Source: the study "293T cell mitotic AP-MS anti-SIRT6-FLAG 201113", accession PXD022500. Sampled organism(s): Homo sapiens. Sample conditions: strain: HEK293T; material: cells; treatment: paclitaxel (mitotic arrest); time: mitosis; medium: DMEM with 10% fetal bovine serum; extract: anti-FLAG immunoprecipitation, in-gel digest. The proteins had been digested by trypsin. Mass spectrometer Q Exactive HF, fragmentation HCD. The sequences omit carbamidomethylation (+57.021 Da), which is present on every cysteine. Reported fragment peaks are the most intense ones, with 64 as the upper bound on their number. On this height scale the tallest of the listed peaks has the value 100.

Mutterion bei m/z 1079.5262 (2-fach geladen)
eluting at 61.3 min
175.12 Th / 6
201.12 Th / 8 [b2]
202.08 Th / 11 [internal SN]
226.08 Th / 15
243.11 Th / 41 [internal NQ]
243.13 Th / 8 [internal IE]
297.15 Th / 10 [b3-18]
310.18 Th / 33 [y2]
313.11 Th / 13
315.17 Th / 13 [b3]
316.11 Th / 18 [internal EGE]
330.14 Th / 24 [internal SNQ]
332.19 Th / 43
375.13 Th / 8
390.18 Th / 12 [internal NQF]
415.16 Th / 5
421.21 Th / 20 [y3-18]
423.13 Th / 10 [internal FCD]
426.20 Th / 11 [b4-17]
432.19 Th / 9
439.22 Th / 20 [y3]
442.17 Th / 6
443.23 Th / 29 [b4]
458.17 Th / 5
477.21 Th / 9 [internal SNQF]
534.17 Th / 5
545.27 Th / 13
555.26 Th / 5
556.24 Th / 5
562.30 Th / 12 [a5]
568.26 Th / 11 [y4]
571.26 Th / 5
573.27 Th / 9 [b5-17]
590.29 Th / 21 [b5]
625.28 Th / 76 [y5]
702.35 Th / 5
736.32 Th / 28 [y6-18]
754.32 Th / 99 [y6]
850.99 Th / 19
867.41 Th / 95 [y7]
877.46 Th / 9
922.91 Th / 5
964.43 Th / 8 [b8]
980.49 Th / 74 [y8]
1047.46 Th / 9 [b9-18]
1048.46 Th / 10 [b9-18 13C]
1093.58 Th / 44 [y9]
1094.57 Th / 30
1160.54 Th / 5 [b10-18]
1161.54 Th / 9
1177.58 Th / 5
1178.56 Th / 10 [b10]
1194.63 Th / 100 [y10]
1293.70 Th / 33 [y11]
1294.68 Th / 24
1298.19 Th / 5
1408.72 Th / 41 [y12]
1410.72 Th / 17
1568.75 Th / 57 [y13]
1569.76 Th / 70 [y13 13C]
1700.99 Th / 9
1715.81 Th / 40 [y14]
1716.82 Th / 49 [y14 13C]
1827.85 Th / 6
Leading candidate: LSNQFCDVTLLIEGEEYK [secure]
PTMs: only the fixed ones; Precursor mass error: +3.6 ppm; Share of listed intensity explained: 80%; Backbone bonds with an ion: 15 of 17; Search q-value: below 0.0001; Source protein: Zinc finger and BTB domain-containing protein 11 (ZBTB11, O95625); Position in protein: 209-226; Species: Homo sapiens; Neutral mass: 2157.038 Da; Residues whose order the peaks leave open: L1-S2, Y17-K18